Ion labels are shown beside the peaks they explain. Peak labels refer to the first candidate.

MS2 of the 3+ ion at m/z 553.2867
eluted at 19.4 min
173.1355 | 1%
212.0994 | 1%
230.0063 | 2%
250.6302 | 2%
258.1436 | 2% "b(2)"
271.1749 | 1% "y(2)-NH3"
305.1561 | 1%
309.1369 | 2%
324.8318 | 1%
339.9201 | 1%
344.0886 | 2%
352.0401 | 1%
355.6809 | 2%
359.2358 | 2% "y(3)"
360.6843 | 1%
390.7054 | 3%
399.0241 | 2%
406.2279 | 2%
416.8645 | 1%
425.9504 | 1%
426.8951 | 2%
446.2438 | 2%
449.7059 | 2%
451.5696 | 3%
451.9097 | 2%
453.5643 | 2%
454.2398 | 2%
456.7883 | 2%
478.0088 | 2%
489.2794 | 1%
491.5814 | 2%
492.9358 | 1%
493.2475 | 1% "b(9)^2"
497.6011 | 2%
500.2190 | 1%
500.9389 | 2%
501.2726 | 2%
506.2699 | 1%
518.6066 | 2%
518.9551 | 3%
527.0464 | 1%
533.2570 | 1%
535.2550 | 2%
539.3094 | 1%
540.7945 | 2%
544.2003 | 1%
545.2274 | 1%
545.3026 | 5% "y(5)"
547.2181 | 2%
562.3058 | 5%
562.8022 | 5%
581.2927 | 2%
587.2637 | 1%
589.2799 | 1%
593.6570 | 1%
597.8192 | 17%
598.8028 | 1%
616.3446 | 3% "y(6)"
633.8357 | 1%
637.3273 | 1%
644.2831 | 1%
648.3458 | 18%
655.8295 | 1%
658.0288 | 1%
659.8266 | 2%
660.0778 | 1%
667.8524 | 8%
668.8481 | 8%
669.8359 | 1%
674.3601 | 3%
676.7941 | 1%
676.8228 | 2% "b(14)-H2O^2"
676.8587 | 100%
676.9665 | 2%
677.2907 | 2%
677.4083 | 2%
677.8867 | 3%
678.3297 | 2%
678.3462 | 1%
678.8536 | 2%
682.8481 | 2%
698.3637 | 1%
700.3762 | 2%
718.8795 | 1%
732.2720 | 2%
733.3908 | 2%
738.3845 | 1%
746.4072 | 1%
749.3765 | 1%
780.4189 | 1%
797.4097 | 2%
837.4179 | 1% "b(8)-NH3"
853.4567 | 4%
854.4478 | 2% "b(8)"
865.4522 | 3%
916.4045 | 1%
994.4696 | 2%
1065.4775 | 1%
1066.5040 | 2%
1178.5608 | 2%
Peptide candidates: {"[Carbamidomethyl]-SIGTANRPMGAGEALR": "doubtful", "SIGTANRPM[Carbamidomethyl]GAGEALR": "doubtful"}

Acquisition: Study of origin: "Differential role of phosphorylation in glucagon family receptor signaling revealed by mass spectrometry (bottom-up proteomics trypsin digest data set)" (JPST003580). The sample under study is from Homo sapiens. Sample conditions: strain: FreeStyle 293-F; material: cells; treatment: biotinylated GCGR antagonist; dose: 1 µM; time: 10 min. Proteins were cut into peptides with trypsin.